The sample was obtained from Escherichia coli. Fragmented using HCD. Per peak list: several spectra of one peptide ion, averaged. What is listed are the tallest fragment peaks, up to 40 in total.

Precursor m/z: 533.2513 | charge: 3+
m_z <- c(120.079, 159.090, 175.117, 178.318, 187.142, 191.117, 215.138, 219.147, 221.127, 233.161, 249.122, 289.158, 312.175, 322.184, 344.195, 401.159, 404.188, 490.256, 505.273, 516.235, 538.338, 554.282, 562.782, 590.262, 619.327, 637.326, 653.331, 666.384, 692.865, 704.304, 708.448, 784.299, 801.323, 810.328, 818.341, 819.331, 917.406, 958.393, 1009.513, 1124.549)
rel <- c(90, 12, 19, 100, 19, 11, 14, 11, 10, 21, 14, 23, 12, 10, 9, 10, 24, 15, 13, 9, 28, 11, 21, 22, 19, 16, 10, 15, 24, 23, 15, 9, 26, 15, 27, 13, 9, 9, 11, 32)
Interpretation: FAN(deam)SLFVNNWDNR
Confidence: 0.98
Modified residues: deamidation on N3
Molecular formula: C72H100N20O22
Theoretical neutral mass: 1596.7321 Da
Intensity explained: 40%
Cleavages seen: 7 of 12
Fragment ions: 175.117 y1 | 289.158 y2 | 404.188 y3 | 590.262 y4 | 704.304 y5 | 818.341 y6 | 917.406 y7 | 801.323 y6-NH3 | 401.159 y6-NH3 2+ | 516.235 b5-H2O | 191.117 a2 | 120.079 F immonium | 159.090 W immonium | 819.331 y6 isotope